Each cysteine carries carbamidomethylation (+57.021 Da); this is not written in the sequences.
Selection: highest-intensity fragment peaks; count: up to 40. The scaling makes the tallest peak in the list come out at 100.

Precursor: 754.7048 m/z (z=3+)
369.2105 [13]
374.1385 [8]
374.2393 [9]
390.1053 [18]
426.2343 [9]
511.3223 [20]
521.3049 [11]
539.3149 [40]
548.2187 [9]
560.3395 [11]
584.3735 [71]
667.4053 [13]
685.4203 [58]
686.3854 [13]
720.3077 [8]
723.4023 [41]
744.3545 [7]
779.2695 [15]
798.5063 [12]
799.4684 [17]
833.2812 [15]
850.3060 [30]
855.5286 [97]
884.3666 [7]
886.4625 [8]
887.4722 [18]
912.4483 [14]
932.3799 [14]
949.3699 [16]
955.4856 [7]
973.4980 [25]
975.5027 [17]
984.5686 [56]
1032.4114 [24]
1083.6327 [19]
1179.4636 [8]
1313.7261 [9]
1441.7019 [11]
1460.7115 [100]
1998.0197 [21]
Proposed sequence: DNCIEM(ox)AVTEVEGITPLNLK
Confidence: 0.99
Mods: oxidation on M6; Elemental formula: C95H160N24O35S2; Monoisotopic mass: 2261.0919 Da; Error: +0.3 ppm; Share of listed intensity explained: 53%
Explained peaks:
369.2105 [13] <internal-GITP>
374.1385 [8] <unknown>
374.2393 [9] <y(3)>
390.1053 [18] <b(3)>
426.2343 [9] <internal-TPLN>
511.3223 [20] <unknown>
521.3049 [11] <unknown>
539.3149 [40] <unknown>
548.2187 [9] <unknown>
560.3395 [11] <unknown>
584.3735 [71] <y(5)>
667.4053 [13] <y(6)-H2O>
685.4203 [58] <y(6)>
686.3854 [13] <unknown>
720.3077 [8] <unknown>
723.4023 [41] <unknown>
744.3545 [7] <unknown>
779.2695 [15] <b(6)>
798.5063 [12] <y(7)>
799.4684 [17] <unknown>
833.2812 [15] <b(7)-NH3>
850.3060 [30] <b(7)>
855.5286 [97] <y(8)>
884.3666 [7] <unknown>
886.4625 [8] <unknown>
887.4722 [18] <unknown>
912.4483 [14] <unknown>
932.3799 [14] <unknown>
949.3699 [16] <b(8)>
955.4856 [7] <unknown>
973.4980 [25] <unknown>
975.5027 [17] <unknown>
984.5686 [56] <y(9)>
1032.4114 [24] <b(9)-H2O>
1083.6327 [19] <y(10)>
1179.4636 [8] <b(10)>
1313.7261 [9] <y(12)>
1441.7019 [11] <unknown>
1460.7115 [100] <unknown>
1998.0197 [21] <unknown>
Looks chimeric with: IFPTAVGLPM(ox)ELSYYTAAVAK (3+, m/z 753.40): y(6) 560.34, b(7) 686.39, y(7) 723.40, b(8) 799.47, y(8) 886.46, y(9) 973.50, y(19) 1998.02

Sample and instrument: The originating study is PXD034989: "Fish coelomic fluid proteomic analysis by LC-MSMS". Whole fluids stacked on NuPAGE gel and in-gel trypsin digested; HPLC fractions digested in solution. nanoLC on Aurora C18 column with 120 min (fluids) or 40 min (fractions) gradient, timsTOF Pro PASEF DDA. Digestion of the proteins employed trypsin. Acquisition instrument: timsTOF Pro.